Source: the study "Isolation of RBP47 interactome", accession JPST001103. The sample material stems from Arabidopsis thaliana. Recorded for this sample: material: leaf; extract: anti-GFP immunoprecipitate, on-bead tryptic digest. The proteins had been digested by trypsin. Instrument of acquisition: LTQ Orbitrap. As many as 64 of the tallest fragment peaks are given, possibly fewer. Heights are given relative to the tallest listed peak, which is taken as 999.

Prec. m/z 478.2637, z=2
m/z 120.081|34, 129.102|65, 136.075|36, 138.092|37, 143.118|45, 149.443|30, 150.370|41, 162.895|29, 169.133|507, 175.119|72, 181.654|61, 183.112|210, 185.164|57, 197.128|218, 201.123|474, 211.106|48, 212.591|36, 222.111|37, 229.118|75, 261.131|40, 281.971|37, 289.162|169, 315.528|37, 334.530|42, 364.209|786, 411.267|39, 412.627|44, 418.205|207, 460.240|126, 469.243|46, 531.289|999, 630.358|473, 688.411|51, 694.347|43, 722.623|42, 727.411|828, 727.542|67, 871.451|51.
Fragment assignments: 169.133 -> internal VP-28, 175.119 -> y1, 197.128 -> internal VP, 201.123 -> a2, 211.106 -> b2-18, 229.118 -> b2, 289.162 -> y2, 364.209 -> y6^2, 418.205 -> y3, 531.289 -> y4, 630.358 -> y5, 727.411 -> y6
Possible sequences:
* EVPVIENR - 99%
Precursor mass error: -0.6 ppm
Intensity explained: 78%
Cleavages seen: 6 of 7
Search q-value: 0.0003
Measured neutral mass: 954.513 Da
Residues the ladder does not order: E1-V2